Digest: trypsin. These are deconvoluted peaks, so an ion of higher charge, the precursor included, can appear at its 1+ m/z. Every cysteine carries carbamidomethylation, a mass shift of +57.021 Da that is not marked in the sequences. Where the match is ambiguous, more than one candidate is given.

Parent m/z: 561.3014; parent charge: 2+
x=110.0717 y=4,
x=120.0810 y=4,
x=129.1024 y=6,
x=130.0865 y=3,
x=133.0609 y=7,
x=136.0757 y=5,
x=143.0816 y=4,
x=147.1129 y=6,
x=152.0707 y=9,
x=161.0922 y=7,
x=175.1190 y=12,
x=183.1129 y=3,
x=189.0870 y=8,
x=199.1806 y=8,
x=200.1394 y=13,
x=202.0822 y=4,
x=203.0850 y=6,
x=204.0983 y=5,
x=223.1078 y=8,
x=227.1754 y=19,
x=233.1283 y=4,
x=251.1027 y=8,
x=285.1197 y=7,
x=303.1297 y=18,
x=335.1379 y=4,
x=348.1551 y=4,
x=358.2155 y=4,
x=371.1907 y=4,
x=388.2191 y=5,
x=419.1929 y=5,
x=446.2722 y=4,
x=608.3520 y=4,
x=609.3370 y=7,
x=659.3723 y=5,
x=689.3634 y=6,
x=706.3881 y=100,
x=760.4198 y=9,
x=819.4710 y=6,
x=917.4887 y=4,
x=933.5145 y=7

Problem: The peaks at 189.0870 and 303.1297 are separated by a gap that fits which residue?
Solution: The gap is 114.0427, which matches asparagine (N), residue mass 114.0429.

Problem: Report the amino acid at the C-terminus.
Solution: Arginine (R)

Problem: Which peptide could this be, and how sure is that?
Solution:
* TSNIPYSAIR - confident, 99%

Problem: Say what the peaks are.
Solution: 706.3881 = y6, 303.1297 = b3, 175.1190 = y1, 251.1027 = int. YS, 189.0870 = b2, 223.1078 = int. YS-CO, 161.0922 = a2, 933.5145 = y8, 285.1197 = b3-H2O, 609.3370 = y5, 689.3634 = y6-NH3, 819.4710 = y7, 419.1929 = int. PYSA, 136.0757 = Imm-Y, 202.0822 = int. SN, 446.2722 = y4, 348.1551 = int. PYS

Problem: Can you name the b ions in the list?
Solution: b2 and b3.